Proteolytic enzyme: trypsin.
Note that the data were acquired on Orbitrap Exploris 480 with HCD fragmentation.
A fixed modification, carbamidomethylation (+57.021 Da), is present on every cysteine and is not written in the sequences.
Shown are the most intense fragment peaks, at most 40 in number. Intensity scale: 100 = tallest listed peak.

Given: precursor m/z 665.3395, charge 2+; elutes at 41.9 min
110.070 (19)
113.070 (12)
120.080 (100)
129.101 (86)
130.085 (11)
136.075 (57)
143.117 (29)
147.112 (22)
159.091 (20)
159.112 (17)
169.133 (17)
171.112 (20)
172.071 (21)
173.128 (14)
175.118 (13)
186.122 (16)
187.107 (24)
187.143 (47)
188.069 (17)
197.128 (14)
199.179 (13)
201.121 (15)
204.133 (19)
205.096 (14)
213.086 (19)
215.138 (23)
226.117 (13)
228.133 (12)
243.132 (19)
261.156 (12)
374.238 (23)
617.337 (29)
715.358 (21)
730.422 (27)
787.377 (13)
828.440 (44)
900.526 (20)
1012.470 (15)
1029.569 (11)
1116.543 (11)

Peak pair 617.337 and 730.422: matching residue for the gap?
Taking the difference yields 113.085, in agreement with leucine or isoleucine (L/I), residue mass 113.084.

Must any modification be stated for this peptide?
No.

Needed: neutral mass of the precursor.
A neutral mass of 1328.664 Da follows from (m/z − 1.00728) × 2.

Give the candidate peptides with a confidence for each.
GNEEGIIGWGLGK
ID confidence: high, 99%

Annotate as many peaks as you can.
129.101: y1-H2O; 130.085: y1-NH3; 147.112: y1; 159.091: imm W; 172.071: b2; 186.122: y2-H2O; 187.107: y2-NH3; 204.133: y2; 228.133: GLG internal; 374.238: y4; 617.337: y6; 730.422: y7; 900.526: y9; 1029.569: y10

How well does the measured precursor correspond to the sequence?
Theoretical m/z = 665.3435, thus error = -6.0 ppm.

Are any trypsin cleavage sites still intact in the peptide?
No, none.

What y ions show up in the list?
y1, y2, y4, y6, y7, y9 and y10.